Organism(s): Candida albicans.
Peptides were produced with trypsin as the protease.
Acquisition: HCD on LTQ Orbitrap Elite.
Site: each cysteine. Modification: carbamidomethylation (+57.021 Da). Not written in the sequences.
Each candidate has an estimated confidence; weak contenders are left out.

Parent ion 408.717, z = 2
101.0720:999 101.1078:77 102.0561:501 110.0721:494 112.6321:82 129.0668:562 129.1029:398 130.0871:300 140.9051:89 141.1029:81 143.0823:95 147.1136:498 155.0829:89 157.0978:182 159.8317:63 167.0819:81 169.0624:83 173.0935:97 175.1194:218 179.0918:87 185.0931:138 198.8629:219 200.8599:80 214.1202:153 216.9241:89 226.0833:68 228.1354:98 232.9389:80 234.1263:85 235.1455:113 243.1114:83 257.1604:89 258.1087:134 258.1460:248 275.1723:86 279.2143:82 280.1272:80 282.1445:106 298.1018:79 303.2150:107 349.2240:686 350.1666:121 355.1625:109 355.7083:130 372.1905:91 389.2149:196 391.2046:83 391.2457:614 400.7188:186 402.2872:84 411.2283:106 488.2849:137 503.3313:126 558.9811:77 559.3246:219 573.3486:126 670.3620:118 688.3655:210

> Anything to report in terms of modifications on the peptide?
No, none to report.

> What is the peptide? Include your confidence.
GAEAVNQK (99%)

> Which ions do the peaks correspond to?
101.0720 → a2
101.1078 → imm. K
102.0561 → imm. E
129.0668 → b2
129.1029 → y1-H2O
130.0871 → y1-NH3
147.1136 → y1
257.1604 → y2-H2O
258.1087 → b3
258.1460 → y2-NH3
275.1723 → y2
372.1905 → y3-NH3
389.2149 → y3
488.2849 → y4
559.3246 → y5
670.3620 → y6-H2O
688.3655 → y6

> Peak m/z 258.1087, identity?
m/z 258.1087, ion b3, the first 3 residues (GAE), charge 1+.

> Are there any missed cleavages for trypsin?
No site was missed.

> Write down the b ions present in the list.
b2 and b3.

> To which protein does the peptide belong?
Asr2p (ASR2, A0A1D8PTU7), residues 126 to 133.